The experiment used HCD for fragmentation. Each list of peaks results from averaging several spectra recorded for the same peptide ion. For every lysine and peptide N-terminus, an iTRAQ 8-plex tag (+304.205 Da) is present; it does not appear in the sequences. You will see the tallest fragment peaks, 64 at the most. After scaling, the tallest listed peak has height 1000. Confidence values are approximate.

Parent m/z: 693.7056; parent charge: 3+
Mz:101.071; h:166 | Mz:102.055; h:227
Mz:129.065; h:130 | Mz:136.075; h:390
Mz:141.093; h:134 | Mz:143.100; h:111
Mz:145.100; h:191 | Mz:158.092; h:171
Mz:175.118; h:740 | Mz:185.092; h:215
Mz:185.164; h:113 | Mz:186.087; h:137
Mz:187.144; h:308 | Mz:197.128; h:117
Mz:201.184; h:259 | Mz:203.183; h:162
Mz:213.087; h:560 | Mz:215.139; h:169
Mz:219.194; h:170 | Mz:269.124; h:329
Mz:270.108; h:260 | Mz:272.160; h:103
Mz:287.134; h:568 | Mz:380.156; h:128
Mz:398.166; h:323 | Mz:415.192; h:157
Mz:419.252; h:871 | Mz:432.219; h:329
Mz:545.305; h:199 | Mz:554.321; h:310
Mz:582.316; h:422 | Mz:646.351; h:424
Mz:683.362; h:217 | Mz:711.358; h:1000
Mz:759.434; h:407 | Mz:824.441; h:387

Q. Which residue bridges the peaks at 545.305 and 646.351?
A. Subtraction gives 101.046, which matches the residue mass of threonine (T) (101.048).

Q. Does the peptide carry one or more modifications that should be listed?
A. None.

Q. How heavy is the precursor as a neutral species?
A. With 1.00728 as the proton mass, (m/z − 1.00728) × 3 = 2078.095 Da.

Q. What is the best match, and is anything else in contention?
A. {"NYELPDGQVITIGAER": "almost certain, 99%"}

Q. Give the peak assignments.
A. 101.071 is imm. Q, 102.055 is imm. E, 129.065 is int(GA), 136.075 is imm. Y, 158.092 is y1-NH3, 175.118 is y1, 185.092 is int(PD-CO), 186.087 is int(GQ), 187.144 is int(IT-CO), 197.128 is int(IT-H2O), 213.087 is int(PD), 215.139 is int(IT), 270.108 is int(PDG), 272.160 is int(TIG), 287.134 is y2-NH3, 398.166 is int(PDGQ), 415.192 is y4-NH3, 419.252 is b1, 432.219 is y4, 545.305 is y5, 554.321 is a2, 582.316 is b2, 646.351 is y6, 683.362 is a3, 711.358 is b3, 759.434 is y7, 824.441 is b4

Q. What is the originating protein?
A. Actin-7 (ACT7, P53492), residues 241 to 256; the same sequence is also encoded elsewhere (other genes: 2).

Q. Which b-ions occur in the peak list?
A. b1, b2, b3 and b4.